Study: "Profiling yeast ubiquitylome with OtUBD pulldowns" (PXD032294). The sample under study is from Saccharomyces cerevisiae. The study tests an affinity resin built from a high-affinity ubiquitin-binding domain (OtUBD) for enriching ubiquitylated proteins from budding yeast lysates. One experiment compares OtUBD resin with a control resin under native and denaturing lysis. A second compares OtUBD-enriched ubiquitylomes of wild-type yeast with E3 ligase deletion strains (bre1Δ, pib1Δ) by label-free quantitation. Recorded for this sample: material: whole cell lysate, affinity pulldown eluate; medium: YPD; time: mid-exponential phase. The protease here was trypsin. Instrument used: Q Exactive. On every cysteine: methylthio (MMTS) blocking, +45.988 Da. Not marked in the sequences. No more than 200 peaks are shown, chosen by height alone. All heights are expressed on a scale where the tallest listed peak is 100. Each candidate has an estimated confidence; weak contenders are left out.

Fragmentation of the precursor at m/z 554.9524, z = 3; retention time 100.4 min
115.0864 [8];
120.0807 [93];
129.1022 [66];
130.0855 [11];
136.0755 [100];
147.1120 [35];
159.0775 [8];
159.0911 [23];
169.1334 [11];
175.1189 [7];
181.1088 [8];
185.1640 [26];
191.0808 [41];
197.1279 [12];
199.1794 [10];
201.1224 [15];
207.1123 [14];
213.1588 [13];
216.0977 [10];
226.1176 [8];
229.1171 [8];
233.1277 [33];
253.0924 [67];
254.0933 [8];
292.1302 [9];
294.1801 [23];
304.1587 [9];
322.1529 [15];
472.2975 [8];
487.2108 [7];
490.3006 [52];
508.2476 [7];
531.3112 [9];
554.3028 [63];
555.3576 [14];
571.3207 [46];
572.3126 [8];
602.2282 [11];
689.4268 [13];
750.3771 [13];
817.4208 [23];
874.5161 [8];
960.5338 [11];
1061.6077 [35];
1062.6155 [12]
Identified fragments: 147.1120 -> y_1 +K, 294.1801 -> y_2 +F, 197.1279 -> y_3^2+ +V, 490.3006 -> y_4 +P, 689.4268 -> y_6 +AK, 1061.6077 -> y_10, 531.3112 -> y_10^2+, 487.2108 -> b_3 +YWH, 602.2282 -> b_4 +D, 129.1022 -> y_1-H2O, 130.0855 -> y_1-NH3, 322.1529 -> a_2, 226.1176 -> int(PGA), 253.0924 -> int(HD), 572.3126 -> int(PGAFAK), 120.0807 -> imm(F), 136.0755 -> imm(Y), 159.0911 -> imm(W), 254.0933 -> int(HD) 13C, 1062.6155 -> y_10 13C
Likeliest peptide: YWHDPGAFAKPVFK
Confidence: 99%
Other candidates: none
Mass error: -0.0 ppm
Matched intensity: 59%
Bond coverage: 7 of 13
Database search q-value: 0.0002
Organism: Saccharomyces cerevisiae
Measured neutral mass: 1661.835 Da
Stretches of unproven order: Y1-H3, P5-F8, A9-K10